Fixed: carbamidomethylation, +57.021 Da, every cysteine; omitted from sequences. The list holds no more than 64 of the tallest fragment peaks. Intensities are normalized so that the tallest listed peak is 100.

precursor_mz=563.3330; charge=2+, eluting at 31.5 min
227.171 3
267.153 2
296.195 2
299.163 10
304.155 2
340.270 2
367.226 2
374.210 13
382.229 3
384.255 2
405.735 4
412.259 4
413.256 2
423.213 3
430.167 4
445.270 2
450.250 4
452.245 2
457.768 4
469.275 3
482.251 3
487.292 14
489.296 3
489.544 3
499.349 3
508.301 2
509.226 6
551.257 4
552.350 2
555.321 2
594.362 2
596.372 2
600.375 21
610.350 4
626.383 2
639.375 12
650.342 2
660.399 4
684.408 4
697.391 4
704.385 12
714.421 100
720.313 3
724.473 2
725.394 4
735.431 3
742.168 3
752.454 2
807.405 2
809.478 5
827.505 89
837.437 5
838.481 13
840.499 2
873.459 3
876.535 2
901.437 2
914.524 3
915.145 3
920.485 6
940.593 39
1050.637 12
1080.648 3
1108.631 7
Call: GQIINLLAAGR
Assignment confidence: secure
Modifications: none
Elemental formula: C49H88N16O14
Calculated monoisotopic mass: 1124.6666 Da
Error: -13.4 ppm
Explained intensity: 65%
Precursor neutral mass: 1124.651 Da
Order taken from the database: G1-Q2, A8-R11
Peak identities: int. II at 227.171, b3 at 299.163, y4 at 374.210, a4 at 384.255, y8-NH3++ at 405.735, b4 at 412.259, int. QIIN at 469.275, y5 at 487.292, y6 at 600.375, b6 at 639.375, y7-NH3 at 697.391, y7 at 714.421, b7-NH3 at 735.431, b7 at 752.454, y8 at 827.505, b9-H2O at 876.535, y9 at 940.593

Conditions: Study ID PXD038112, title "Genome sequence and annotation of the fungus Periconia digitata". The origin of the sample is Periconia digitata. Sample details: strain: Y3 (CNCM I-4278); material: mycelium. Proteolysis was carried out with trypsin. Note that the instrument was timsTOF Pro.